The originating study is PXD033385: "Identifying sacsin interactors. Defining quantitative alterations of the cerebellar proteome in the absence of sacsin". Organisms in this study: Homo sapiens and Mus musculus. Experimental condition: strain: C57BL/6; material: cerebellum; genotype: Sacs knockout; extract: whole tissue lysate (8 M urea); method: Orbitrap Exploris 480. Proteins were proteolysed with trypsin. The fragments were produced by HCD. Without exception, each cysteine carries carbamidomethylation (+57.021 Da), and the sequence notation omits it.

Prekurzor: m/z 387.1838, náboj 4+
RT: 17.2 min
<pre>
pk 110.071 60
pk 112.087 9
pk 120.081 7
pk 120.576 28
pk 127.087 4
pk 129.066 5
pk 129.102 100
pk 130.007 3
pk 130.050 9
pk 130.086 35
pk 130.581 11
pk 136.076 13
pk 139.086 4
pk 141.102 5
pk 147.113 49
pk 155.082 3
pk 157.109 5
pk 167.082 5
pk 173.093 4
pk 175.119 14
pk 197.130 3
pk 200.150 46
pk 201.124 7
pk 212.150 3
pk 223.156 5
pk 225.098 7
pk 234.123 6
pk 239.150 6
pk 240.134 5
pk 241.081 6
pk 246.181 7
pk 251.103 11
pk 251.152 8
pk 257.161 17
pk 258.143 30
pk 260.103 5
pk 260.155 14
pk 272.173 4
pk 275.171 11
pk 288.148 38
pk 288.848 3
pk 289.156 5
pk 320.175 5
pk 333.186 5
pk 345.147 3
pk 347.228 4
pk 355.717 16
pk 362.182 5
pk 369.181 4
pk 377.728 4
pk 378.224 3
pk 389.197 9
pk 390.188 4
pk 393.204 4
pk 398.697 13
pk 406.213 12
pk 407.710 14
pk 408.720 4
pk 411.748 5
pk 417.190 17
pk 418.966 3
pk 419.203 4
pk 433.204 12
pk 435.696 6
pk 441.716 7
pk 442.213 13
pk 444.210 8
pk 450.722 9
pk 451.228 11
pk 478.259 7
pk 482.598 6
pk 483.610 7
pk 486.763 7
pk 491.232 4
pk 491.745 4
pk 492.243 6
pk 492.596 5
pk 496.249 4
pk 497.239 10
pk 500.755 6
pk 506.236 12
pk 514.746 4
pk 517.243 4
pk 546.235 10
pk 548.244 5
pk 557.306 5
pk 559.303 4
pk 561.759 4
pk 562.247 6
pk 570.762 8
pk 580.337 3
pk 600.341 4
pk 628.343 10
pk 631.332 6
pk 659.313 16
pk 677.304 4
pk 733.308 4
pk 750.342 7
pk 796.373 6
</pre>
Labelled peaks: y1 +K 147.11, y2 +Q 275.17, y3 +M 406.21, y6 +SQE 750.34, y7^2 +H 444.21, y8^2 +L 500.76, b2 +RM 288.15, b3 +E 417.19, b4 +E 546.24, b5 +L 659.31, b6 +H 796.37, b6^2 398.70, b7^2 +S 442.21, b8^2 +Q 506.24, b9^2 +E 570.76, y1-H2O 129.10, y1-NH3 130.09, y2-H2O 257.16, y2-NH3 258.14, y4-H2O 517.24, y6-NH3 733.31, y7-NH3^2 435.70, y8-H2O^2 491.75, y8-NH3^2 492.24, b7-H2O^2 433.20, b8-H2O^2 497.24, b9-H2O^2 561.76, b9-NH3^2 562.25, a2 260.16, a3 389.20, internal LH-CO 223.16, internal HS 225.10, internal LH 251.15, imm. H 110.07, imm. R-NH3 112.09
What it could be: {"RMEELHSQEMQK": "confident, 99%"}
Modifications: none | Calculated monoisotopic mass: 1544.7075 Da | Matched intensity: 57% | Cleavages seen: 10 of 11 | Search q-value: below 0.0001 | Residues whose order the peaks leave open: R1-M2